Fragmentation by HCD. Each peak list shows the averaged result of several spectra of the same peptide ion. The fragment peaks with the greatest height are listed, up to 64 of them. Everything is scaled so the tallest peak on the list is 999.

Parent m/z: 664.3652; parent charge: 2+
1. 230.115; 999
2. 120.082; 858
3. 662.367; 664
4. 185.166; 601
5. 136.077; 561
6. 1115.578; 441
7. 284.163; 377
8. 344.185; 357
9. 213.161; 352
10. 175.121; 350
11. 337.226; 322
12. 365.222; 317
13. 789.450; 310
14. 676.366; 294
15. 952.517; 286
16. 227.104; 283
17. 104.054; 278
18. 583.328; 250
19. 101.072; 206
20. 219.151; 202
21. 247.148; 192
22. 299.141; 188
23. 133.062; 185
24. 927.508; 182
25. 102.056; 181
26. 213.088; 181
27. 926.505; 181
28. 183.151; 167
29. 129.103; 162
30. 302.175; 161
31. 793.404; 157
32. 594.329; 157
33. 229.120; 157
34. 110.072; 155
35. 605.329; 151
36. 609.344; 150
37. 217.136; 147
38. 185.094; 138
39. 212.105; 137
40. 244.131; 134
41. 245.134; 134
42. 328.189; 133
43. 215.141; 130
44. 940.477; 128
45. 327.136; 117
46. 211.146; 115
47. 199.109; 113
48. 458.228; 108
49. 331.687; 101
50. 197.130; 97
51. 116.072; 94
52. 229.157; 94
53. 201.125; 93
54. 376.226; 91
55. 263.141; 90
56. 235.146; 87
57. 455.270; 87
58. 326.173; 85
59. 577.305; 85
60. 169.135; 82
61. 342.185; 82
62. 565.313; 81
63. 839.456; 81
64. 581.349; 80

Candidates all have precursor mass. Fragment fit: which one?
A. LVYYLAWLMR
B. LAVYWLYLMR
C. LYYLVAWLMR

A. b and y ions matched to peaks: 8 for A, 1 for B and 3 for C.

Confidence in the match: firm, 99%
Explained peaks:
- 175.12: y1
- 605.33: y4
- 676.37: y5
- 789.45: y6
- 952.52: y7
- 1115.58: y8
- 213.16: b2
- 376.23: b3
- 185.17: a2
- 104.05: Imm-M
- 136.08: Imm-Y